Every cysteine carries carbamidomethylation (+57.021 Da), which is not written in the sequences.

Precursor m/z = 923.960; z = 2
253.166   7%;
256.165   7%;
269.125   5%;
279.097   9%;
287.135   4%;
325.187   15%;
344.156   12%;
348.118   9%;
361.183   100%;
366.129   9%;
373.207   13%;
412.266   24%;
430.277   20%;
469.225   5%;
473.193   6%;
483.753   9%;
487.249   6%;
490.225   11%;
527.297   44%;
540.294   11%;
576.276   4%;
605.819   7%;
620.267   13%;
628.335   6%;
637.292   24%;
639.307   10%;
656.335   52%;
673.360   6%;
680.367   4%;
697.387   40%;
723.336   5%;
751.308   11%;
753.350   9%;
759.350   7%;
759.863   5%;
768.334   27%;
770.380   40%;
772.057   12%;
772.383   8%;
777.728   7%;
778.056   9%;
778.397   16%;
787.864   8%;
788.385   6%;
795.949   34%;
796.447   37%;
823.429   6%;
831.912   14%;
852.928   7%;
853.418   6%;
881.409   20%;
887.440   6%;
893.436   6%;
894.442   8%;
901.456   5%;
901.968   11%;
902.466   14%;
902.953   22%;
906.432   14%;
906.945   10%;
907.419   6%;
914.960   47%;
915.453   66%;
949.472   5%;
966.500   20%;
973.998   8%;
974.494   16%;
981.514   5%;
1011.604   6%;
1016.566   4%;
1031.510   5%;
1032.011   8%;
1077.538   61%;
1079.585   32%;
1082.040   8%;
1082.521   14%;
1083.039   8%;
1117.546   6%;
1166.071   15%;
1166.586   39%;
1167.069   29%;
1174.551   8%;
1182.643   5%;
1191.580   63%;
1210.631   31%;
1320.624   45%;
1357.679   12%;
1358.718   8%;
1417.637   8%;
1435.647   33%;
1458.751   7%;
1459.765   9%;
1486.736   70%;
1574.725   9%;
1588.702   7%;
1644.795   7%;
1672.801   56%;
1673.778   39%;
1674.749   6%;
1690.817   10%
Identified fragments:
y3 361.183
b13 1486.736
precursor-NH3^2+ 915.453
y10 1191.580
y9 1077.538
b15 1672.801
b6 656.335
precursor-H2O^2+ 914.960
y11 1320.624
b5 527.297
b7 770.380
y12 1435.647
b10 1079.585
b11 1210.631
y6 768.334
y5 637.292
b4 412.266
b9 966.500
y7 881.409
y5-NH3 620.267
b12 1357.679
y3-NH3 344.156
b10^2+ 540.294
y6-NH3 751.308
y4 490.225
b6-NH3 639.307
b9^2+ 483.753
b7-NH3 753.350
y13-NH3 1574.725
y12-H2O 1417.637
b14^2+ 772.383
y13-NH3^2+ 787.864
y10-NH3 1174.551
a15 1644.795
b11^2+ 605.819
b3 256.165
y14^2+ 852.928
y4-NH3 473.193
b9-NH3 949.472
y2-NH3 287.135
ID: AAIRDENPVLMFEGER
Confidence: 0.50
Runners-up: AAIRDENPVIMFEGER, probability 0.50

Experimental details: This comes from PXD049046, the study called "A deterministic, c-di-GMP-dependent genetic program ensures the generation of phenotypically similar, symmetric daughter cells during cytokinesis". The sample was sourced from Myxococcus xanthus. Conditions of this sample: material: cells; treatment: biotin 100 µM and cephalexin 35 µg/ml; time: 4 h; medium: 1% CTT liquid medium; extract: streptavidin enrichment of biotinylated proteins, on-bead tryptic digest. Enzymatic digestion was performed using trypsin. Instrument: Orbitrap Exploris 480, HCD.